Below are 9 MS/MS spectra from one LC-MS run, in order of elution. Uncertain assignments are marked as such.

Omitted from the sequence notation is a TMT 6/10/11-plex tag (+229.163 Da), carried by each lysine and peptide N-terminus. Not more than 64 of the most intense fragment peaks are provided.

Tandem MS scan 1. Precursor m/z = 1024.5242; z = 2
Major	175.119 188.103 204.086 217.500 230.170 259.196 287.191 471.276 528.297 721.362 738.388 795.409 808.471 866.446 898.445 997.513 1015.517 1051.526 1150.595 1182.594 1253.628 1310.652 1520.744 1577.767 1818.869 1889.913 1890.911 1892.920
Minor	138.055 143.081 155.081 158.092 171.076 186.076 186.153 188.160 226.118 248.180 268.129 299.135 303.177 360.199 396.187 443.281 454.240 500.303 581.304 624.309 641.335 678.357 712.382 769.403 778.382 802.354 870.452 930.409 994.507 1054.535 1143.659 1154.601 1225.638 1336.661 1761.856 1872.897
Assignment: GPSGPSGEVGQAGPPGP(ox)AGAR
Confidence in the match: 65%
Other contenders: GPSGPSGEVGQAGPP(ox)GPAGAR 5%
The site of the modification is ambiguous.
Peak assignments (best match): 143.08 is int(GP(ox)-CO), 155.08 is int(GP), 158.09 is y1-NH3, 171.08 is int(GP(ox)), 175.12 is y1, 226.12 is int(AGP), 230.17 is whole tag, 259.20 is a1, 268.13 is int(PGP(ox)), 287.19 is b1, 299.14 is int(GPSG), 303.18 is y3, 396.19 is int(PGP(ox)AG), 443.28 is a3, 471.28 is b3, 500.30 is a4, 528.30 is b4, 624.31 is y7-NH3, 641.34 is y7, 712.38 is b6, 721.36 is y8-NH3, 738.39 is y8, 769.40 is b7, 778.38 is y9-NH3, 795.41 is y9, 866.45 is y10, 870.45 is a8, 898.45 is b8, 994.51 is y11, 997.51 is b9, 1015.52 is precursor-H2O^2, 1051.53 is y12, 1054.54 is b10, 1150.60 is y13, 1154.60 is a11, 1182.59 is b11, 1225.64 is a12, 1253.63 is b12, 1310.65 is b13, 1336.66 is y15, 1520.74 is y17, 1577.77 is y18, 1761.86 is y20

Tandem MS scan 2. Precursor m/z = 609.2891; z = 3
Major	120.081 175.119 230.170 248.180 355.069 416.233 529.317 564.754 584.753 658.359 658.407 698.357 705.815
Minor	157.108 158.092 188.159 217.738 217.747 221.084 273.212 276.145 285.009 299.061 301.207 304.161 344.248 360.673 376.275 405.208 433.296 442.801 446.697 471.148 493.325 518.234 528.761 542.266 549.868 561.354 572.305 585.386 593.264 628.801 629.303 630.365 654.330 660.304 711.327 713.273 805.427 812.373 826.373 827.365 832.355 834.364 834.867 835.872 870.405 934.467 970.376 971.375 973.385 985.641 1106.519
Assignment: ADIEFEGDGVHTER with a sodium ion in place of a proton (+21.982 Da); the site is not settled
Confidence in the match: 90%
Other contenders: none
Peak assignments: 120.08 is immonium F, 157.11 is y1-H2O, 158.09 is y1-NH3, 175.12 is y1, 230.17 is whole tag, 273.21 is a1, 301.21 is b1, 304.16 is y2, 405.21 is y3, 416.23 is b2, 446.70 is y8^2, 471.15 is int(FEGD(na)), 529.32 is b3, 542.27 is y4, 584.75 is y10^2, 630.37 is a4, 658.36 is b4, 698.36 is y6, 705.82 is y12^2, 711.33 is b11^2, 805.43 is b5, 826.37 is b13^2, 934.47 is b6

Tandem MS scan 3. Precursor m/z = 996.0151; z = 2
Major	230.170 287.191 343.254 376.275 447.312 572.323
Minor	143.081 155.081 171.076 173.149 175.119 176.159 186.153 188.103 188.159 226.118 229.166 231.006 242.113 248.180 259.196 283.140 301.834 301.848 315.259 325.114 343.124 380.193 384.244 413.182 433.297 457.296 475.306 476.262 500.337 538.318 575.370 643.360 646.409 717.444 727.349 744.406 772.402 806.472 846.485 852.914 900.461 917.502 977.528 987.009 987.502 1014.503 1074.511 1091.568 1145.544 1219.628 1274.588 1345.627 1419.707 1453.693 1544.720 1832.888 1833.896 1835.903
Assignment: GPPGPPGQPGPQGFQGMR
Confidence in the match: 60%
Other contenders: none
Peak assignments: 175.12 is y1, 230.17 is whole tag, 259.20 is a1, 287.19 is b1, 384.24 is b2, 538.32 is b4, 727.35 is y14^2, 852.91 is y17^2, 917.50 is b8, 987.01 is precursor-H2O^2, 987.50 is precursor-NH3^2, 1074.51 is y10, 1453.69 is y14

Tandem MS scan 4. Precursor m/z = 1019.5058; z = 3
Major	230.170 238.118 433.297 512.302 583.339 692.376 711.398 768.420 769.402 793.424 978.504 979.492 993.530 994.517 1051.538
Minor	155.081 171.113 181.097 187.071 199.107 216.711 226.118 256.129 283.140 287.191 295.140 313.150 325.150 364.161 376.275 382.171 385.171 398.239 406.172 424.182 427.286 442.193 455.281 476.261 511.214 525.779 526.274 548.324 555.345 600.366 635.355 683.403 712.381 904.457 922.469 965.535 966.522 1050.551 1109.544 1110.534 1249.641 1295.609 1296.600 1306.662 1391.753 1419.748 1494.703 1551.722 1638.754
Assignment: GPAGAQ(deam)GPQGPTGLSGPTGEMGQTGSDGK
Confidence in the match: 55%
Other contenders: GPAGAQGPQ(deam)GPTGLSGPTGEMGQTGSDGK 30%
The site of the modification is ambiguous.
Peak assignments (best match): 155.08 is int(GP), 171.11 is int(GL), 181.10 is int(PT-H2O), 187.07 is int(Q(deam)G), 199.11 is int(PT), 226.12 is int(PQ), 230.17 is whole tag, 238.12 is int(GPT-H2O), 256.13 is int(GPT), 283.14 is int(GPQ), 287.19 is b1, 313.15 is int(GPTG), 376.28 is y1, 385.17 is int(PTGE), 427.29 is a3, 433.30 is y2, 455.28 is b3, 512.30 is b4, 548.32 is y3, 555.35 is a5, 583.34 is b5, 635.36 is y4, 692.38 is y5, 712.38 is b6, 769.40 is b7, 793.42 is y6, 904.46 is y7-NH3, 966.52 is a9, 978.50 is y8, 994.52 is b9, 1051.54 is b10, 1109.54 is y9, 1249.64 is b12, 1295.61 is y11, 1306.66 is b13, 1391.75 is a14, 1419.75 is b14

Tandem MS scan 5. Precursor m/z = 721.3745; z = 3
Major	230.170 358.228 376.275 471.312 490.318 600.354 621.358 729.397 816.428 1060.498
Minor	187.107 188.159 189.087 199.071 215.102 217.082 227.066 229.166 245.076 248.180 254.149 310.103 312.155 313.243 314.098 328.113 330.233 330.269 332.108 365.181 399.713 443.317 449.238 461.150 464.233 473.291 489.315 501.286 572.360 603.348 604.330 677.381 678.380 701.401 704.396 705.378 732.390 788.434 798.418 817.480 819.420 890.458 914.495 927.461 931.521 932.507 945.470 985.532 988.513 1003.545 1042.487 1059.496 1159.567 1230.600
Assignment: unassigned

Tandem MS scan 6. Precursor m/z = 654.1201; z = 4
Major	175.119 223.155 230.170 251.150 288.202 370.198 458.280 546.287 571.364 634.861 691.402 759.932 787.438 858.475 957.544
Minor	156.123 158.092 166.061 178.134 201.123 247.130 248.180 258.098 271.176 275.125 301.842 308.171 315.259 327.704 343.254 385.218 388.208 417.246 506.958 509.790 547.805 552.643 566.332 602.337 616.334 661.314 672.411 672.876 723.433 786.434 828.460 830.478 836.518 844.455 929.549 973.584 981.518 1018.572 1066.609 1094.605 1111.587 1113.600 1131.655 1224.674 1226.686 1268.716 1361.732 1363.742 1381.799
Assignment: LDITDAVHHLHLKDEEIR with an M+1 precursor
Confidence in the match: 99%
Other contenders: none
Molecular formula: C110[13C]8H192N30[15N]2O34
Theoretical neutral mass: 2611.4488 Da
Stretches of unproven order: none
Peak assignments: 158.09 is y1-NH3, 175.12 is y1, 223.16 is int(HL-CO), 230.17 is whole tag, 247.13 is int(HH-CO), 251.15 is int(HL), 271.18 is y2-NH3, 275.13 is int(HH), 288.20 is y2, 308.17 is int(AVH), 315.26 is a1, 343.25 is b1, 388.21 is int(HHL), 417.25 is y3, 458.28 is b2, 506.96 is y10^3, 509.79 is y6^2, 546.29 is y4, 547.81 is b8^2, 552.64 is y11^3, 566.33 is y7^2, 571.36 is b3, 602.34 is int(KDE), 616.33 is b9^2, 634.86 is y8^2, 661.31 is y5, 672.41 is b4, 672.88 is b10^2, 691.40 is y9^2, 723.43 is int(HLKD), 759.93 is y10^2, 787.44 is b5, 828.46 is y11^2, 830.48 is a6, 858.48 is b6, 929.55 is a7, 957.54 is b7, 1018.57 is y6, 1066.61 is a8, 1094.61 is b8, 1131.66 is y7, 1268.72 is y8, 1381.80 is y9

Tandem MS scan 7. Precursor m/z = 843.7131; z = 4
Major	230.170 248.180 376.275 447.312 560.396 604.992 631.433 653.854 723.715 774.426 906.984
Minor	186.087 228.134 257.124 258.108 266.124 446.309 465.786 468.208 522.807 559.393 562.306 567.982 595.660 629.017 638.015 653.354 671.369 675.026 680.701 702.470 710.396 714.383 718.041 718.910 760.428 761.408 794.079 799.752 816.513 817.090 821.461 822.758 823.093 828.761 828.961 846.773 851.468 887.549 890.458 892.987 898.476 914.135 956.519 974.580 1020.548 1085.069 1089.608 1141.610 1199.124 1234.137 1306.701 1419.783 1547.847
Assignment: ARLTQENFDLQHQVQELDSANAALAK with an M+3 precursor
Confidence in the match: 80%
Other contenders: none
Peak assignments: 230.17 is whole tag, 257.12 is int(ANA), 376.28 is y1, 447.31 is y2, 560.40 is y3, 631.43 is y4, 702.47 is y5, 816.51 is y6, 887.55 is y7, 974.58 is y8, 1089.61 is y9

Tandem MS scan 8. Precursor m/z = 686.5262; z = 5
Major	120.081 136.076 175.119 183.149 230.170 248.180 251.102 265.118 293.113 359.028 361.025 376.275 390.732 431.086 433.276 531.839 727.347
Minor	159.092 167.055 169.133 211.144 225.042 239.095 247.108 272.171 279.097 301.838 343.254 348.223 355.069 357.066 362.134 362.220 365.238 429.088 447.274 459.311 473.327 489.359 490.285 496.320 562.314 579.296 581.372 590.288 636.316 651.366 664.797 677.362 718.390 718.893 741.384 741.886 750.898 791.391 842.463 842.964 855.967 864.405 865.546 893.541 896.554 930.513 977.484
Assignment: YEYSMSNLDYTAYDPIFFLHHSNVDR with an M+2 precursor
Confidence in the match: 90%
Other contenders: none
Molecular formula: C154[13C]4H221N36[15N]O47S
Theoretical neutral mass: 3425.5866 Da
Stretches of unproven order: Y1-D14, P15-I16, S22-D25
Peak assignments: 120.08 is immonium F, 136.08 is immonium Y, 175.12 is y1, 230.17 is whole tag, 365.24 is a1, 590.29 is y5, 636.32 is y10^2, 727.35 is y6, 741.38 is y12^2, 741.89 is y12^2 13C, 864.41 is y7, 977.48 is y8

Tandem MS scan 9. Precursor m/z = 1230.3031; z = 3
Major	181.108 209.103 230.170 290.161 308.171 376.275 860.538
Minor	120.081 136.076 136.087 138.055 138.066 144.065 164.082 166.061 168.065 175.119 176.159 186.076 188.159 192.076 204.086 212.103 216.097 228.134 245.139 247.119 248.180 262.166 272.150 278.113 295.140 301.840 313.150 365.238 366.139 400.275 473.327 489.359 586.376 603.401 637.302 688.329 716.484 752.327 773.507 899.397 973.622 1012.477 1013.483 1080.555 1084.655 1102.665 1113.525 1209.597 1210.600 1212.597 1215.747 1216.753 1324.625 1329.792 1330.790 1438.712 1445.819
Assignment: HAVPNTLFDYEDLGYNYDNLEISGLNLK with an M+3 precursor
Confidence in the match: 85%
Other contenders: none
Molecular formula: C162[13C]8H255N37[15N]2O52
Theoretical neutral mass: 3684.8717 Da
Stretches of unproven order: H1-D18
Peak assignments: 120.08 is immonium F, 136.08 is immonium Y, 230.17 is whole tag, 295.14 is int(PNT-H2O), 313.15 is int(PNT), 376.28 is y1, 489.36 is y2, 586.38 is y3-NH3, 603.40 is y3, 688.33 is int(PNTLFD), 716.48 is y4, 773.51 is y5, 860.54 is y6, 973.62 is y7, 1084.66 is y8-H2O, 1102.67 is y8, 1215.75 is y9, 1216.75 is y9 13C, 1329.79 is y10, 1330.79 is y10 13C

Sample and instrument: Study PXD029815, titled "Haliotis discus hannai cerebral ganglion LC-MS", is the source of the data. The analysed material came from Haliotis discus hannai. The study asks why abalone movement behaviour differs between day and night. Cerebral ganglia of Haliotis discus hannai were collected at midnight (group D) and noon (group L) and compared by TMT quantitative proteomics; the labelled peptide mix was fractionated into 10 fractions, each run once. Conditions of this sample: run type: fraction series; material: cerebral ganglion; time of day: 00:00 (group D) and 12:00 (group L) mixed in TMT set. Proteolysis: trypsin. How were the spectra acquired? On LTQ FT, using HCD.